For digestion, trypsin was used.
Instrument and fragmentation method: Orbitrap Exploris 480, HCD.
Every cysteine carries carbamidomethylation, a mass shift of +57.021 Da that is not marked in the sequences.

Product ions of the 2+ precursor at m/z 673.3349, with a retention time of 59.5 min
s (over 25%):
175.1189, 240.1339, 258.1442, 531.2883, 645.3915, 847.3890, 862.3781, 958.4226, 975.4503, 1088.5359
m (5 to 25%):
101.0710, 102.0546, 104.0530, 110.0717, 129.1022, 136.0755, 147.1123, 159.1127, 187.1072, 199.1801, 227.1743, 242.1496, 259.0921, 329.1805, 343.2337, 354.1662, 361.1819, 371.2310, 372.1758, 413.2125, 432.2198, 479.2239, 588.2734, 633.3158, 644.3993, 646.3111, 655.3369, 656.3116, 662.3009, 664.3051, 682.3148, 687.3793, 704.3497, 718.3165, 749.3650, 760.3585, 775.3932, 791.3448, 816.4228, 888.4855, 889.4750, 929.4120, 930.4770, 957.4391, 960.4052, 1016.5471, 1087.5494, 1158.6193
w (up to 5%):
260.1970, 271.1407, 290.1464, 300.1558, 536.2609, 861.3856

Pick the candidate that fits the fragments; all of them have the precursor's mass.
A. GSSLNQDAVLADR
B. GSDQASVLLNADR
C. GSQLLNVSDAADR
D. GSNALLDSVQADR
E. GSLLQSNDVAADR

E

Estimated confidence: probable, 90%
Labelled peaks: 101.07 imm. Q; 175.12 y1; 199.18 internal LL-CO; 227.17 internal LL; 240.13 b3-H2O; 242.15 internal LQ; 258.14 b3; 290.15 y2; 329.18 internal LQS; 343.23 a4; 361.18 y3; 371.23 b4; 432.22 y4; 479.22 y9-H2O^2; 531.29 y5; 536.26 y10-NH3^2; 646.31 y6; 760.36 y7; 847.39 y8; 957.44 y9-H2O; 958.42 y9-NH3; 975.45 y9; 1088.54 y10
Another precursor seems to contribute: EELLAEEEGEAK [z=2] - 147.11 y1; 259.09 b2; 372.18 b3; 662.30 y6; 791.34 y7; 862.38 y8